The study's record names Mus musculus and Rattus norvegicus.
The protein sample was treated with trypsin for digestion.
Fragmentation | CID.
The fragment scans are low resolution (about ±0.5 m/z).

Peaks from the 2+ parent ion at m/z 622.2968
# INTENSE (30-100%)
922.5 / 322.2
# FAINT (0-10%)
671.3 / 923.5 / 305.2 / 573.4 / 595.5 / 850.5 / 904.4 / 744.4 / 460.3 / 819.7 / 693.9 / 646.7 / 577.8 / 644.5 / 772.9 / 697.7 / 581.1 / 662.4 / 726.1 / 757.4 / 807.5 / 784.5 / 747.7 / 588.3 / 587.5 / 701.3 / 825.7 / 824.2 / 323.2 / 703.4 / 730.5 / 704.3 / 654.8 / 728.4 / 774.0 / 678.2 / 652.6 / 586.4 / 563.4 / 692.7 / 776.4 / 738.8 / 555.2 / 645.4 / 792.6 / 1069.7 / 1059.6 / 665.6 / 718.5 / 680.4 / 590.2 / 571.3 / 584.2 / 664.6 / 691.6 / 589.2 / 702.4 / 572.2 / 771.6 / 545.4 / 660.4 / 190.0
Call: [Formyl]-RMGSISFDFR [about even] or RMGS[Formyl]ISFDFR [less likely]
Peak assignments (first sequence):
305.2 → y2-NH3+
322.2 → y2+
460.3 → b4+
573.4 → b5+
671.3 → y5+
784.5 → y6+
807.5 → b7+
904.4 → b8-H2O+
922.5 → b8+
923.5 → b8+ iso1